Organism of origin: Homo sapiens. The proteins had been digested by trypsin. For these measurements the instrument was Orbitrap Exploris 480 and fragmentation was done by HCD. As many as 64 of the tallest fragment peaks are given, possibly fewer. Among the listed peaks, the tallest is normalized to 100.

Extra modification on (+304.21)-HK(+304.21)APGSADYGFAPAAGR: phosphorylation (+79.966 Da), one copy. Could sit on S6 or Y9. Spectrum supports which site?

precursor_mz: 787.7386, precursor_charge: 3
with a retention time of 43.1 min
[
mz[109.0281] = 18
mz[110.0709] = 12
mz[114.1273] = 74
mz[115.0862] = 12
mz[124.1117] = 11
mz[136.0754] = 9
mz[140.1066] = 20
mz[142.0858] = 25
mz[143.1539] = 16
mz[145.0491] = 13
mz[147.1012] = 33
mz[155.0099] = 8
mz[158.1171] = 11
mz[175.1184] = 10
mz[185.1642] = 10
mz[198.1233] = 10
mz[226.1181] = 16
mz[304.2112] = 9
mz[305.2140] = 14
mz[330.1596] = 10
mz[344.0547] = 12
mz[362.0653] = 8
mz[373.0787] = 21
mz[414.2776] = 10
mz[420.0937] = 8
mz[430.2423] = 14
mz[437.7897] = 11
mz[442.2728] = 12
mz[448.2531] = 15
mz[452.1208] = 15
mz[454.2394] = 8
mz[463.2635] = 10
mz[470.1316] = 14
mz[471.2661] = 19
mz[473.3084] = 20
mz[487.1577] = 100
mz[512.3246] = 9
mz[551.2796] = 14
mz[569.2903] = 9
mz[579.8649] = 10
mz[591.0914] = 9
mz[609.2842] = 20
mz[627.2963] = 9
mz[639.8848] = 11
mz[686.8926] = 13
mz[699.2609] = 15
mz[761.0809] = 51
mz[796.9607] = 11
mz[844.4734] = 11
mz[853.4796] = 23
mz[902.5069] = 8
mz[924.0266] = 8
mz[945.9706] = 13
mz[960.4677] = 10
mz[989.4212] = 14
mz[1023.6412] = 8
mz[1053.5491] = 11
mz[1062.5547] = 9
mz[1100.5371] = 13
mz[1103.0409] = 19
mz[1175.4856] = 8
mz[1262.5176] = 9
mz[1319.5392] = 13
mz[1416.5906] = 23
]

The modification must be on Y9, not on S6, to fit b8^2 at 686.8926, y9 at 989.4212 and y11 at 1175.4856. Assigned site Y9: (+304.21)-HK(+304.21)APGSADY(+79.97)GFAPAAGR.

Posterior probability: 99%
Annotation:
y1 +R	175.1184
y5	471.2661
y9	989.4212
y11 +AD	1175.4856
y12 +S	1262.5176
y13 +G	1319.5392
y14 +P	1416.5906
y16^2 +K(+304.21)A	960.4677
b1 +(+304.21)-H	442.2728
b2^2 +K(+304.21)	437.7897
b3^2 +A	473.3084
b8^2	686.8926
b12^2	945.9706
y5-17	454.2394
a1	414.2776
int APG	226.1181
imm. H	110.0709
imm. Y	136.0754
cleaved tag	305.2140